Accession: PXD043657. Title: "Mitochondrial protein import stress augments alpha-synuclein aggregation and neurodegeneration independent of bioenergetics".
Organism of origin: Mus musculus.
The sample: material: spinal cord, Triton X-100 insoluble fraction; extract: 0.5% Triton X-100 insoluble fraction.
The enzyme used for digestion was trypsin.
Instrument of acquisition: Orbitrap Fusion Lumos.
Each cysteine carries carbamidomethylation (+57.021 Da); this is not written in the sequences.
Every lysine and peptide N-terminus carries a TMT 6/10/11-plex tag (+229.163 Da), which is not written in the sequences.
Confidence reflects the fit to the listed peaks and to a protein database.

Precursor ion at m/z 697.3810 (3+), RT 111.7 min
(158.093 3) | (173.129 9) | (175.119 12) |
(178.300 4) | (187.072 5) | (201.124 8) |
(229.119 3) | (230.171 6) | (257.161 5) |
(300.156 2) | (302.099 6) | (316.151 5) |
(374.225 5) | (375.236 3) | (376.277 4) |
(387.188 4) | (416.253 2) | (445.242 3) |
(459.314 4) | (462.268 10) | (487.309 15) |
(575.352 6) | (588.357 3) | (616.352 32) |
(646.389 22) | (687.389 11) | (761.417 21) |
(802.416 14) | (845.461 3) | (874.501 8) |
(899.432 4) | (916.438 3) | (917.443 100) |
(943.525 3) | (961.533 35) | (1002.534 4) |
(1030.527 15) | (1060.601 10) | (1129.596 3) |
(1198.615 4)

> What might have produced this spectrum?
  GSLEADDLVSLDALSTVR (almost certain)

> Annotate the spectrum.
| m/z | ion |
|---|---|
| 158.093 | y1-NH3 |
| 173.129 | int(SL-CO) |
| 175.119 | y1 |
| 187.072 | int(AD) |
| 201.124 | int(SL) |
| 229.119 | int(DL) |
| 230.171 | intact tag |
| 257.161 | y2-NH3 |
| 300.156 | int(LDA) |
| 302.099 | int(ADD) |
| 316.151 | int(SLD) |
| 374.225 | b2 |
| 375.236 | y3 |
| 387.188 | int(SLDA) |
| 445.242 | y4-NH3 |
| 459.314 | a3 |
| 462.268 | y4 |
| 487.309 | b3 |
| 575.352 | y5 |
| 588.357 | a4 |
| 616.352 | b4 |
| 646.389 | y6 |
| 687.389 | b5 |
| 761.417 | y7 |
| 802.416 | b6 |
| 874.501 | y8 |
| 899.432 | b7-H2O |
| 917.443 | b7 |
| 943.525 | y9-H2O |
| 961.533 | y9 |
| 1002.534 | a8 |
| 1030.527 | b8 |
| 1060.601 | y10 |
| 1129.596 | b9 |
| 1198.615 | b10-H2O |

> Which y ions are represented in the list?
y1, y3, y4, y5, y6, y7, y8, y9 and y10.

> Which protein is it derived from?
Paladin (Pald1, P70261), residues 485 to 502.